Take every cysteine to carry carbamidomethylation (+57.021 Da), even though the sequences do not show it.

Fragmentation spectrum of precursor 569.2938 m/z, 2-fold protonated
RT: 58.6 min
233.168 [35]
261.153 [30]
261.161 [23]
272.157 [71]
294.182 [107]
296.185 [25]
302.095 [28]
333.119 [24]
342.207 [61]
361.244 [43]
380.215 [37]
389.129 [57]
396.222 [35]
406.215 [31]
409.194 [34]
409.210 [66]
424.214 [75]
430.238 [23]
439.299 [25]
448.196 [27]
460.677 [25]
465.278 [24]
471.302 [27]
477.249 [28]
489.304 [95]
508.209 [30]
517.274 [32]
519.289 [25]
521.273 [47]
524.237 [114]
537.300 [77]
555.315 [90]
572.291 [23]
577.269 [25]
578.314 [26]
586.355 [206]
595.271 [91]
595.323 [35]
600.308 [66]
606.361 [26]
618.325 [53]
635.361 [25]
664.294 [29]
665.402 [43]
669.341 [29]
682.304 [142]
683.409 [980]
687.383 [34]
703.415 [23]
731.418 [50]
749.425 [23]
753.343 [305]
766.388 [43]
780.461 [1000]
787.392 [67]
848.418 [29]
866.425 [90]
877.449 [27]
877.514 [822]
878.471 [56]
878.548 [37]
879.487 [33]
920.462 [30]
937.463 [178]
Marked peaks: b3 = 272.157; y2 = 294.182; int. SADD = 389.129; y3 = 409.210; y4 = 524.237; y5 = 595.271; y6-H2O = 664.294; y6 = 682.304; y7 = 753.343; y8-H2O = 848.418; y8 = 866.425; y9 = 937.463
Proposed peptide: SIALASADDFK
Confidence: near certain
Formula: C50H80N12O18
Mass error: +1.5 ppm
Intensity explained: 21%
Backbone bonds with an ion: 8 of 10
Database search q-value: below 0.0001
Taxon: Schizosaccharomyces pombe
Measured neutral mass: 1136.573 Da
Likely interfering peptide: IFPPPPQTIK (2+), giving b2 = 261.161; y3 = 361.244; y4 = 489.304; y5 = 586.355; y6 = 683.409; y7 = 780.461; y8 = 877.514

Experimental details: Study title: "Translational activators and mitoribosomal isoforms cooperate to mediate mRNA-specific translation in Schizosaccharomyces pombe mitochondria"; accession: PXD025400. The origin of the sample is Schizosaccharomyces pombe 927. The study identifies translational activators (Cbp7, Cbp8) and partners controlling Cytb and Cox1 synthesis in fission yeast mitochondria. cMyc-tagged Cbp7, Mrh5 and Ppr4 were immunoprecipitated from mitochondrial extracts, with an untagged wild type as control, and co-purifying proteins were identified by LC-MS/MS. Recorded for this sample: material: mitochondria; extract: anti-cMyc immunoprecipitate. The peptides result from digestion with trypsin. Acquisition instrument: timsTOF Pro.